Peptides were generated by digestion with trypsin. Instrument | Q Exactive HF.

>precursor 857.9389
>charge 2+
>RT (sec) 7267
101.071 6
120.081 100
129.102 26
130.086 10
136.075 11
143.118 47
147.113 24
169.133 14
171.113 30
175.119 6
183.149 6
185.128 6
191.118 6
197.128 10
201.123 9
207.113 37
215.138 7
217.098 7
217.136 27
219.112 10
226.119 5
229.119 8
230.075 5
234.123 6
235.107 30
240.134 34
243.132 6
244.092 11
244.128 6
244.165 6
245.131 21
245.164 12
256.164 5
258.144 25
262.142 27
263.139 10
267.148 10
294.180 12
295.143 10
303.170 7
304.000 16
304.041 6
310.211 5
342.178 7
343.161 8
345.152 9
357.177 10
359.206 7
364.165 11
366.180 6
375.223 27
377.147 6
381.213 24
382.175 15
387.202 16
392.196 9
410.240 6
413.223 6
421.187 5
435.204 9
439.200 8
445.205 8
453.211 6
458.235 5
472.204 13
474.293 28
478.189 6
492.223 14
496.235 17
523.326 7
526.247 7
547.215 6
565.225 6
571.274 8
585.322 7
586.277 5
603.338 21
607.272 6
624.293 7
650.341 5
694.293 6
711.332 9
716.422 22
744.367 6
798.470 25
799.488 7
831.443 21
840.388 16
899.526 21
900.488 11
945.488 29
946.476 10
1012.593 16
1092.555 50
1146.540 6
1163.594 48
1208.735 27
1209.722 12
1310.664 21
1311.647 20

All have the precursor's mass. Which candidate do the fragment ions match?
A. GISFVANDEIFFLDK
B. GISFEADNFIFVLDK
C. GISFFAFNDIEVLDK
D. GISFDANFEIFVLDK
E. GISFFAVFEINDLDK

C, peptide GISFFAFNDIEVLDK.

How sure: 0.99
Peak labels: y1 147.113, y2 262.142, y3 375.223, y4 474.293, y5 603.338, y6 716.422, y7 831.443, y8 945.488, y9 1092.555, y10 1163.594, y11 1310.664, b2 171.113, b3 258.144, y1-H2O 129.102, y1-NH3 130.086, y2-H2O 244.128, y5-H2O 585.322, b3-H2O 240.134, b4-H2O 387.202, a2 143.118, int FA-CO 191.118, int IS 201.123, int SF-CO 207.113, int IE-CO 215.138, int SF-H2O 217.098, int FA 219.112, int DI 229.119, int ND 230.075, int SF 235.107, int IE 243.132, int FF-CO 267.148, int FF 295.143, int NDI 343.161, int SFF-H2O 364.165, int FFA 366.180, int FND 377.147, int SFF 382.175, int SFFA 453.211, int NDIE 472.204, imm(F) 120.081